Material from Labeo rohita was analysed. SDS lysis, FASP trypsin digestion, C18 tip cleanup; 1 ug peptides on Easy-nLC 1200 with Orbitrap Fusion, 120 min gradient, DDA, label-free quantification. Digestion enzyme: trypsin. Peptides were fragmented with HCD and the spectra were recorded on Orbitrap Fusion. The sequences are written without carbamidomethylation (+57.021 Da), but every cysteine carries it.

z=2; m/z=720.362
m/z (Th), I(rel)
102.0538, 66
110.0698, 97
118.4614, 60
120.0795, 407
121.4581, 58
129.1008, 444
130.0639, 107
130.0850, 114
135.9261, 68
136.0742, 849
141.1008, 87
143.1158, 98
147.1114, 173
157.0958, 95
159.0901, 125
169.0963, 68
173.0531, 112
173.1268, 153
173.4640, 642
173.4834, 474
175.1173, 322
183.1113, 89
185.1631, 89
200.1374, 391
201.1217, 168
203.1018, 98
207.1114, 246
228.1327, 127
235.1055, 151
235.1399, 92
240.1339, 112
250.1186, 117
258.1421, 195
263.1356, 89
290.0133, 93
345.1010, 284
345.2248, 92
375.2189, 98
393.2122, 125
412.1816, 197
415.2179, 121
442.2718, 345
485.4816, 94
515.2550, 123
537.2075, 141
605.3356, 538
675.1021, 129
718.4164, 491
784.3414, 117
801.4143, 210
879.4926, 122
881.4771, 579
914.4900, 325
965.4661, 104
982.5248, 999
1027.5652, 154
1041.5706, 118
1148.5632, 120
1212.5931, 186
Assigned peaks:
m/z 136.0742: imm. Y
m/z 173.0531: b2
m/z 175.1173: y1
m/z 345.1010: b4
m/z 345.2248: y3
m/z 442.2718: y4
m/z 605.3356: y5
m/z 718.4164: y6
m/z 881.4771: y7
m/z 982.5248: y8
Putative peptide: DGDGLTYIYPGIR, firm
Modifications: none; Monoisotopic mass: 1438.7092 Da; Share of listed intensity explained: 37%; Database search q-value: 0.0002; Order not fixed by the main ion series: D1-G2, D3-G4, G11-I12